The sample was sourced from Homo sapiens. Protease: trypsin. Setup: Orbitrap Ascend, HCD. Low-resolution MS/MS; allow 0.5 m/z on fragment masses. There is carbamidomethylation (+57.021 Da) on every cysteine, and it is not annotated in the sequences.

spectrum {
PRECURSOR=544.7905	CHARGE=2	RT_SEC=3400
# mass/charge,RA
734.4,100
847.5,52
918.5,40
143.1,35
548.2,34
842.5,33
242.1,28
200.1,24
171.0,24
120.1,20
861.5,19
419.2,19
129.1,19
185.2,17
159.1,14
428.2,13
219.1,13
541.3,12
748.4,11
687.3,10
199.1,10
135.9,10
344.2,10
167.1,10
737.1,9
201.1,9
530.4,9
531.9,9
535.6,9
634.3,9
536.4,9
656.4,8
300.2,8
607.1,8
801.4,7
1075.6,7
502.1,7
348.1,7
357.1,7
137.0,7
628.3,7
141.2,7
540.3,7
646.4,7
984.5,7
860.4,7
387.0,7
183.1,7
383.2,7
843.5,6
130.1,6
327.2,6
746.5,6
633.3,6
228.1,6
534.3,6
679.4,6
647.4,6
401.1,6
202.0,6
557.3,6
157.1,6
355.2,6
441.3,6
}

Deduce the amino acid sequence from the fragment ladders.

In neutral form, the 2+ precursor at m/z 544.7905 has a mass of 1087.566 Da.

From a start of water plus a proton (19.018), the y ions read from the C-terminal end:
y? 185.2: +166.2 = residues not identified by this step
y? 348.1: +162.9 = Y
y? 419.2: +71.1 = A
y? 548.2: +129.0 = E
y? 734.4: +186.2 = W
y? 847.5: +113.1 = L/I
y? 918.5: +71.0 = A
From the last y ion up to MH+: 170.1 = possibly A + V, or G + L/I

b series (read from the N-terminus; start 1.007, a proton):
b2 171.0: +170.0 = possibly A + V, or G + L/I
b3 242.1: +71.1 = A
b4 355.2: +113.1 = L/I
b5 541.3: +186.1 = W

Result: {170.0}ALWEAY{166.2}, incomplete where a mass is shown. L stands for leucine or isoleucine, which have the same mass.

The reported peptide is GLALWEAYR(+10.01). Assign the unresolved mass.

The gap of 170.0 is GL, calculated 170.106.
The gap of 166.2 is R(+10.01), calculated 166.109.
The peptide's calculated mass is 1087.569 Da.

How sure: confident, 99%
Peak assignments: 143.1 is a2, 159.1 is imm. W, 167.1 is y1-H2O, 171.0 is b2, 185.2 is y1, 242.1 is b3, 348.1 is y2, 355.2 is b4, 401.1 is y3-H2O, 419.2 is y3, 541.3 is b5, 548.2 is y4, 734.4 is y5, 847.5 is y6, 918.5 is y7